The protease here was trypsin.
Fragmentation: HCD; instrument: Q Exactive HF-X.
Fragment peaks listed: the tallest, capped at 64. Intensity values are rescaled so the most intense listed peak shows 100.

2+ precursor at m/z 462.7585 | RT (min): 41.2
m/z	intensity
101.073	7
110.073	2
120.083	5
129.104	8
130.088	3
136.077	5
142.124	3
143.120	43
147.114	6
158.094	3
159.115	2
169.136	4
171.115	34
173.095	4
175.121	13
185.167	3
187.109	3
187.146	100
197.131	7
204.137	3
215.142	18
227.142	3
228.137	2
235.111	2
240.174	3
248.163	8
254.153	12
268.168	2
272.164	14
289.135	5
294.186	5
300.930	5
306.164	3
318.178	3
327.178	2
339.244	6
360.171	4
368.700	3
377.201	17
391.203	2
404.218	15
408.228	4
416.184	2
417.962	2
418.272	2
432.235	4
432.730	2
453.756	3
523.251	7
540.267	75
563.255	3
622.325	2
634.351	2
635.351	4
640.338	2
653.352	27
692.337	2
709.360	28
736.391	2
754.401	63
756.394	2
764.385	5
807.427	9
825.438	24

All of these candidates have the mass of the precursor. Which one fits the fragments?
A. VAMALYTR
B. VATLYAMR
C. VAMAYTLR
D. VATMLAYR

B, which is VATLYAMR. Matched ions (b and y): 4 for A, 10 for B, 4 for C and 7 for D.

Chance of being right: 99%
Labelled peaks: 136.077 -> imm(Y), 143.120 -> a2, 158.094 -> y1-NH3, 171.115 -> b2, 173.095 -> int AT, 175.121 -> y1, 187.146 -> int TL-CO, 197.131 -> int TL-H2O, 215.142 -> int TL, 235.111 -> int YA, 254.153 -> b3-H2O, 272.164 -> b3, 289.135 -> y2-NH3, 306.164 -> y2, 327.178 -> y5^2, 360.171 -> y3-NH3, 368.700 -> y6-H2O^2, 377.201 -> y3, 404.218 -> y7-H2O^2, 453.756 -> prec-H2O^2, 540.267 -> y4, 653.352 -> y5, 736.391 -> y6-H2O, 754.401 -> y6, 807.427 -> y7-H2O, 825.438 -> y7